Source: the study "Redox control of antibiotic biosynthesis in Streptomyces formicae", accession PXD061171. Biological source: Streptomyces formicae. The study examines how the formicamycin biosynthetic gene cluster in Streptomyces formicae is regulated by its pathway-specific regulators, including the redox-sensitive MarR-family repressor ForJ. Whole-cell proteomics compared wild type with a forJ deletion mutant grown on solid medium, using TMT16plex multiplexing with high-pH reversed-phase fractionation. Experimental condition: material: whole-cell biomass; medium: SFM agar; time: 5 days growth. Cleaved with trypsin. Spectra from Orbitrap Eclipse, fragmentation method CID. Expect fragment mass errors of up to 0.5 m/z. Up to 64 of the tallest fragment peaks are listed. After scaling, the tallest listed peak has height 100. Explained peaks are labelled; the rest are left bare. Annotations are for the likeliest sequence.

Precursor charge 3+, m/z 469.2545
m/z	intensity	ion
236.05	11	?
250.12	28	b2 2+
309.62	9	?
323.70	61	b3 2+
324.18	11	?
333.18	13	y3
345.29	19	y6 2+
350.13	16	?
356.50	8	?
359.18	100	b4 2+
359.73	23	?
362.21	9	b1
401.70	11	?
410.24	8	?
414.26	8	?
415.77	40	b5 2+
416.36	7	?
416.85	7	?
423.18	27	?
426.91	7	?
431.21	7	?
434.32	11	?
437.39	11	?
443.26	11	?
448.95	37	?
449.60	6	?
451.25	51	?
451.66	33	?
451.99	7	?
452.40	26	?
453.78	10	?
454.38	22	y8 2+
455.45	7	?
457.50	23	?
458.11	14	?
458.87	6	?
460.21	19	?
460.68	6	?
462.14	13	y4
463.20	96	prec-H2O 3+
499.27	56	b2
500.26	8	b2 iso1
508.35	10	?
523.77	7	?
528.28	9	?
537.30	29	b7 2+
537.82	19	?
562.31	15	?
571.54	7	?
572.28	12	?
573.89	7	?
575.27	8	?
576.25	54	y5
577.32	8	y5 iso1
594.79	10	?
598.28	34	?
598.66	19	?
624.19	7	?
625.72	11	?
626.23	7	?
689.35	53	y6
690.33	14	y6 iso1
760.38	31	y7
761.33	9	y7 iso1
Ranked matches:
- [TMTpro]-GHFALNESAR [0.99]
Elemental formula: C55[13C]7H97N17[15N]2O18
Intensity explained: 52%
Bond coverage: 7 of 9
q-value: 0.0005
From protein: O-methyltransferase (KY5_6675, A0A291QJR9)
Protein's organism: Streptomyces formicae
Observed mass: 1404.742 Da